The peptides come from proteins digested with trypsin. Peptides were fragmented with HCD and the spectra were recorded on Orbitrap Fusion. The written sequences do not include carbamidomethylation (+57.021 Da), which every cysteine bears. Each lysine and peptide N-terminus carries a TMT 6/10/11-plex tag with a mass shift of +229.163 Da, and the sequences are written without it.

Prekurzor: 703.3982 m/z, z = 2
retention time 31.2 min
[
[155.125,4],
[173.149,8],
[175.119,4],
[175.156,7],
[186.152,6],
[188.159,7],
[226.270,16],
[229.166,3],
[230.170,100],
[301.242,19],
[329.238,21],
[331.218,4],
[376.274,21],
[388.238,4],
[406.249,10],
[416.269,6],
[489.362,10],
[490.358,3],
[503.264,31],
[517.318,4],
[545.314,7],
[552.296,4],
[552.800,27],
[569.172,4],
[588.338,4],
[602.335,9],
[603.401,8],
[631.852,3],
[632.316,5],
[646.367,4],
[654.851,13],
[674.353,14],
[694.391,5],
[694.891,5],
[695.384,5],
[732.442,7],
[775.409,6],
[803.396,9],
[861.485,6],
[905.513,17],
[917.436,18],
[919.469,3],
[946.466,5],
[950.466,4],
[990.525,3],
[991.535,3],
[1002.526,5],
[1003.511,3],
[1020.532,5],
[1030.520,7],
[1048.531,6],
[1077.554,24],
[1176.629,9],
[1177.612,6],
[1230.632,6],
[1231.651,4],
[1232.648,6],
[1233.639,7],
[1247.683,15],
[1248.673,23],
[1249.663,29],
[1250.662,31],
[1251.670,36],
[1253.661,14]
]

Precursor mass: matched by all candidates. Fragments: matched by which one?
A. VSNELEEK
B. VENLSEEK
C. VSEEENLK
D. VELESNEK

C: VSEEENLK.

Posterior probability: 99%
Ions assigned:
376.274 → y1
489.362 → y2
603.401 → y3
732.442 → y4
861.485 → y5
990.525 → y6
1077.554 → y7
329.238 → b1
416.269 → b2
545.314 → b3
674.353 → b4
803.396 → b5
917.436 → b6
1030.520 → b7
301.242 → a1
517.318 → a3
1002.526 → a7
694.391 → p-H2O++
694.891 → p-NH3++
230.170 → intact tag
991.535 → y6 iso1